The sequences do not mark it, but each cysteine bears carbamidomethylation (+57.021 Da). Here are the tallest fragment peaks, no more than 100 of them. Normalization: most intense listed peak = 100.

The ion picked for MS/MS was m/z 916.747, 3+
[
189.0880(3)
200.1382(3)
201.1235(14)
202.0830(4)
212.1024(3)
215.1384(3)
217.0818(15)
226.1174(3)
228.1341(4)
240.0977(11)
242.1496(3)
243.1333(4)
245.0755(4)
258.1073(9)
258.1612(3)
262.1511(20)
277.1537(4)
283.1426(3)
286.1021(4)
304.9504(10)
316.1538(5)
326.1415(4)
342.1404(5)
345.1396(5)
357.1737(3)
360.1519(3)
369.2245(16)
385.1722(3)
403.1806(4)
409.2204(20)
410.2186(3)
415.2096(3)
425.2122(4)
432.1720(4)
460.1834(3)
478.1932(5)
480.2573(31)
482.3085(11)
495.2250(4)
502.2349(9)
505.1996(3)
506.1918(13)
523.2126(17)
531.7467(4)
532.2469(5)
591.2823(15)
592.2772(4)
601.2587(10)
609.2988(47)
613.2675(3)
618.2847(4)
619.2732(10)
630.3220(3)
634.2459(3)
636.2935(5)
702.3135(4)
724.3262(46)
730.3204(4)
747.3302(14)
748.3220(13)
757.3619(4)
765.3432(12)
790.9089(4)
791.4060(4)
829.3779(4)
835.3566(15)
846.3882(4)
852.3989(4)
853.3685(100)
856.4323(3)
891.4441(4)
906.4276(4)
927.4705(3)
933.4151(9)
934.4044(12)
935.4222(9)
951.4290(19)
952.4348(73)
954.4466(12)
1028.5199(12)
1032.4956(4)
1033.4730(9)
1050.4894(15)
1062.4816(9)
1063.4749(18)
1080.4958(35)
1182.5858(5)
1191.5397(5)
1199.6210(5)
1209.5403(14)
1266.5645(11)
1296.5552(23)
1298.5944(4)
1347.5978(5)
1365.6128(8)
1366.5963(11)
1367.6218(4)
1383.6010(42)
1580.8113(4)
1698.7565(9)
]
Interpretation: SGTNYLEWVTDVSSEQVEDEAFSR
How sure: almost certain, 99%
PTMs: none
Chemical formula: C118H174N30O46
Calculated mass: 2747.2198 Da
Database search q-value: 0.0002
Source protein: Uncharacterized protein (DPMN_060103, A0A9D4HFJ8)
Location: 45-68
Organism: Dreissena polymorpha
Precursor neutral mass: 2747.219 Da
Order not fixed by the main ion series: S1-N4, T10-D11, S23-R24
Ion assignments: y2 +SR 262.1511 | y3 +F 409.2204 | y4 +A 480.2573 | y5 +E 609.2988 | y6 +D 724.3262 | y7 +E 853.3685 | y8 +V 952.4348 | y9 +Q 1080.4958 | y10 +E 1209.5403 | y12 +SS 1383.6010 | y15 +TDV 1698.7565 | b4 360.1519 | b5 +Y 523.2126 | b6 +L 636.2935 | b7 +E 765.3432 | b8 +W 951.4290 | b9 +V 1050.4894 | b11 +TD 1266.5645 | y5-17 592.2772 | y7-18 835.3566 | y9-18 1062.4816 | y9-17 1063.4749 | y9-18^2+ 531.7467 | b4-18 342.1404 | b5-18 505.1996 | b5-17 506.1918 | b6-18 618.2847 | b6-17 619.2732 | b7-18 747.3302 | b7-17 748.3220 | b8-18 933.4151 | TD-28 internal 189.0880 | QV-28 internal 200.1382 | VT internal 201.1235 | LE-28 internal 215.1384 | TD internal 217.0818 | QV internal 228.1341 | EQ-18 internal 240.0977 | LE internal 243.1333 | ED internal 245.0755 | EQ internal 258.1073 | YL internal 277.1537 | SEQ internal 345.1396 | TDVS internal 403.1806 | SSEQ internal 432.1720 | y9-18^2+ 13C 532.2469

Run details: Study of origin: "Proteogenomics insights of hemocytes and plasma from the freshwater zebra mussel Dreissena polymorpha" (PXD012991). Sample from Dreissena polymorpha. Protease used: trypsin. Instrument for these spectra: Q Exactive.